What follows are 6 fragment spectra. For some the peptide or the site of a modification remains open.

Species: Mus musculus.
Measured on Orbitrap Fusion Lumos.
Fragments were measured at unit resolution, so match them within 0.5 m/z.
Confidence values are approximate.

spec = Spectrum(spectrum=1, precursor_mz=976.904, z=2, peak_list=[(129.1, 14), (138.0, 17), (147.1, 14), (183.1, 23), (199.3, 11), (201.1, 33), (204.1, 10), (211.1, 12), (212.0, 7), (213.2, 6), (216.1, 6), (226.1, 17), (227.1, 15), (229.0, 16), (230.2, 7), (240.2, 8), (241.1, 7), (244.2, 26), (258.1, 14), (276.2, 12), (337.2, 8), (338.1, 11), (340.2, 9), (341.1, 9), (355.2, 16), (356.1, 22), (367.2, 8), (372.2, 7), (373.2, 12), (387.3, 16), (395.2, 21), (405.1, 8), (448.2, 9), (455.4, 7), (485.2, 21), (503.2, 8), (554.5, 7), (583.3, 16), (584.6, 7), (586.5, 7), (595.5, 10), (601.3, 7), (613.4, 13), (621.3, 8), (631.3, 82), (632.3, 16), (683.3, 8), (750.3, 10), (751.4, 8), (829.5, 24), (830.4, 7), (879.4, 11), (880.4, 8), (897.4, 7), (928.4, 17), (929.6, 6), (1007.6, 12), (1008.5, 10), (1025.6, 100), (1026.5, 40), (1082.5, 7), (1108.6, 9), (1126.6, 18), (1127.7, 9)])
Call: EVENEQTPVS(+79.97)EPEEEK
How sure: 98%
Taxon: Mus musculus
Peak assignments: 1025.6 [y9-H3PO4], 631.3 [y5], 201.1 [a2], 1126.6 [y10-H3PO4], 583.3 [b5-H2O], 387.3 [y3-H2O], 229.0 [b2], 632.3 [y5 M+1], 129.1 [y1-H2O], 258.1 [y2-H2O], 147.1 [y1], 276.2 [y2], 211.1 [b2-H2O], 1127.7 [y10-H3PO4 M+1], 340.2 [b3-H2O], 405.1 [y3], 601.3 [b5], 830.4 [b7]

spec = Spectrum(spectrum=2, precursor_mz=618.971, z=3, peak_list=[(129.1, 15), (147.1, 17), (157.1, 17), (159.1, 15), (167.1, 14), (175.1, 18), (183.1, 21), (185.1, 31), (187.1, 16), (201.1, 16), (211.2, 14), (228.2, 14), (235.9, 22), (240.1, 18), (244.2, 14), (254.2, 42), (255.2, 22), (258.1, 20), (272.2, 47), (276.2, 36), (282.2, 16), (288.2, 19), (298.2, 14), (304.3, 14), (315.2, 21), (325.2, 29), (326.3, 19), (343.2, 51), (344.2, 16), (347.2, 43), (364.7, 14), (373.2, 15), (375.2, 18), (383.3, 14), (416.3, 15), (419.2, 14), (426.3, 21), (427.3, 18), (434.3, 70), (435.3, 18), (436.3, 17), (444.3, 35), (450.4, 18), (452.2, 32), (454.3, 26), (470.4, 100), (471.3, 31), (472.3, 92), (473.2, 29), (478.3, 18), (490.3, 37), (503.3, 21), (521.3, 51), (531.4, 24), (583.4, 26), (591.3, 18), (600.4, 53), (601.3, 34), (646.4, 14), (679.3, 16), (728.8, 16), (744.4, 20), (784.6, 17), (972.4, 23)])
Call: DPS(+79.97)PGPLIDVSNIPTPR
How sure: 80%
Not ruled out: DPSPGPLIDVS(+79.97)NIPTPR, 20%
These differ only in where the modification sits.
Taxon: Mus musculus
Peak assignments, taking the likeliest candidate: 470.4 [y4], 272.2 [y2], 254.2 [y2-H2O], 185.1 [a2], 471.3 [y4 M+1], 583.4 [y5], 972.4 [b9], 744.4 [b7], 175.1 [y1], 784.6 [y7], 157.1 [y1-H2O], 282.2 [b3-H3PO4], 373.2 [y3], 646.4 [b7-H3PO4]

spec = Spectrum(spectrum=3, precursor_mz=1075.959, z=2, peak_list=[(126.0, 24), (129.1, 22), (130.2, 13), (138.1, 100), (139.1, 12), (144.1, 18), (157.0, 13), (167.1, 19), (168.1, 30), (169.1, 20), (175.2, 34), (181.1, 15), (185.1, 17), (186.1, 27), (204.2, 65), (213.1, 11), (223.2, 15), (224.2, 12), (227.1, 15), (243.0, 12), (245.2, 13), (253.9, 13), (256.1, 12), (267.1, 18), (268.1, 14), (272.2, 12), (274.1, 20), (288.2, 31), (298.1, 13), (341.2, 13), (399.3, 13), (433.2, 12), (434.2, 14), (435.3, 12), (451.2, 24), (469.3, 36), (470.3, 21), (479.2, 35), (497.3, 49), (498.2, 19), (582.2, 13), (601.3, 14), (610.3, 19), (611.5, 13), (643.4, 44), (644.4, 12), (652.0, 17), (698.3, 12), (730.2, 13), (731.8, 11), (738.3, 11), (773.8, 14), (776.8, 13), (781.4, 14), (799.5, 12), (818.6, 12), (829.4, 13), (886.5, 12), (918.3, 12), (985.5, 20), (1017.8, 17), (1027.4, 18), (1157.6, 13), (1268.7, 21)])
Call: not identified

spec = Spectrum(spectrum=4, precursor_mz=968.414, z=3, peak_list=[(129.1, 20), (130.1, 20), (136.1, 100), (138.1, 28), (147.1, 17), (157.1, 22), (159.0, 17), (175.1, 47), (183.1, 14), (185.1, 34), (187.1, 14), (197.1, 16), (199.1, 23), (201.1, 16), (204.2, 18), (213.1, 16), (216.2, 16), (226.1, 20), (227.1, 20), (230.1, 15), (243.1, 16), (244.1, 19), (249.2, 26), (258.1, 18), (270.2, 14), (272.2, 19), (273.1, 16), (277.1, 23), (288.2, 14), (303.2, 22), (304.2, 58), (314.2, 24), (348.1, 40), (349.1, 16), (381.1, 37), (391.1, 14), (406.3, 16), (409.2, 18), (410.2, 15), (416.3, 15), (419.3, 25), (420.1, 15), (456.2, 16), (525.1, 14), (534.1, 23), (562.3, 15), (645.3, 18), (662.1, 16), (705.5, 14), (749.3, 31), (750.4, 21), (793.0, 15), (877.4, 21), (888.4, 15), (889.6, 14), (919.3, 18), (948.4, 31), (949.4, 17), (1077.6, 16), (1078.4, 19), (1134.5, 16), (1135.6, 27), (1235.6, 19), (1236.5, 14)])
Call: none found

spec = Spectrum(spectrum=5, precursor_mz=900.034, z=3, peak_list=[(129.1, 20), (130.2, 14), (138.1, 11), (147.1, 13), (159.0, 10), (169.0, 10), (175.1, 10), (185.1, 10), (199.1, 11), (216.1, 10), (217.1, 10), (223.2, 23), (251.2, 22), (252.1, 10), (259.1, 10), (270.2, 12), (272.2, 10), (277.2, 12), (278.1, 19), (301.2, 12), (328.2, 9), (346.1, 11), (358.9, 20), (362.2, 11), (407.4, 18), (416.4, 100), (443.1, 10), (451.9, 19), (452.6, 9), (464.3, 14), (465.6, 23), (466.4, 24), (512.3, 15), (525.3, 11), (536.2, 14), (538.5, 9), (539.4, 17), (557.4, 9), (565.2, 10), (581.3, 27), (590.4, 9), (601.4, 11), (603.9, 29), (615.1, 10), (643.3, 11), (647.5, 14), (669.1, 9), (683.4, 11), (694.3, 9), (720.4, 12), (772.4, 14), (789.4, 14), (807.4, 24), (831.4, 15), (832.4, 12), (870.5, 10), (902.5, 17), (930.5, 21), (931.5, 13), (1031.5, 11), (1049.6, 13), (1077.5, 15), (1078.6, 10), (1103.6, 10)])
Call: HIVNHDDVFEESEELSS(+79.97)DEEMK
How sure: 60%
Not ruled out: HIVNHDDVFEESEELS(+79.97)SDEEMK, 35%
These differ only in where the modification sits.
Taxon: Mus musculus
Peak assignments, taking the likeliest candidate: 416.4 [b7²⁺], 603.9 [b10²⁺], 807.4 [y7-H3PO4], 223.2 [a2], 251.2 [b2], 930.5 [b8], 358.9 [b6²⁺], 129.1 [y1-H2O], 278.1 [y2], 902.5 [a8], 539.4 [b9²⁺], 1077.5 [b9], 831.4 [b7], 536.2 [y4], 464.3 [b4], 931.5 [b8 M+1], 147.1 [y1], 301.2 [b5²⁺], 601.4 [b5], 1078.6 [b9 M+1]

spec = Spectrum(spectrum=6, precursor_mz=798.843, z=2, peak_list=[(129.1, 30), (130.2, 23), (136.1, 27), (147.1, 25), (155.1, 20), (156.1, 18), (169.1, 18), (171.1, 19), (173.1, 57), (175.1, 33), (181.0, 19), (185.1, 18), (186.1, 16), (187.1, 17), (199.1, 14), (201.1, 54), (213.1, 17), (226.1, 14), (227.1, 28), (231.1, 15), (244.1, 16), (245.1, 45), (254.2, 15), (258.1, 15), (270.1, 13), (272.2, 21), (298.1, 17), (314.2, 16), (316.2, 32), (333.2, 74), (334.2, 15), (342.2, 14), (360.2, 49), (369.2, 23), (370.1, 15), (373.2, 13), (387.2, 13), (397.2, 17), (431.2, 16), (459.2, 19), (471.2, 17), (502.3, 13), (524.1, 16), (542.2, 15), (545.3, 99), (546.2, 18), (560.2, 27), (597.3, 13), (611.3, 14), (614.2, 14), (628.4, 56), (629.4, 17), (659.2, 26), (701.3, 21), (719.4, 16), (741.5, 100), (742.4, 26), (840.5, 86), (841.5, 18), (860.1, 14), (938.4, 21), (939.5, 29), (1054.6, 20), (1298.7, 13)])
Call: AEDEDVVLT(+79.97)PDGTR
How sure: 99%
Taxon: Mus musculus
Peak assignments: 741.5 [y7-H3PO4], 545.3 [y5], 840.5 [y8-H3PO4], 333.2 [y3], 173.1 [a2], 628.4 [y6-H3PO4], 201.1 [b2], 175.1 [y1], 316.2 [b3], 939.5 [y9-H3PO4], 560.2 [b5], 742.4 [y7-H3PO4 M+1], 659.2 [b6], 938.4 [y8], 1054.6 [y10-H3PO4], 841.5 [y8-H3PO4 M+1], 546.2 [y5 M+1], 298.1 [b3-H2O], 629.4 [y6-H3PO4 M+1], 431.2 [y4-NH3], 542.2 [b5-H2O], 1298.7 [y12-H3PO4]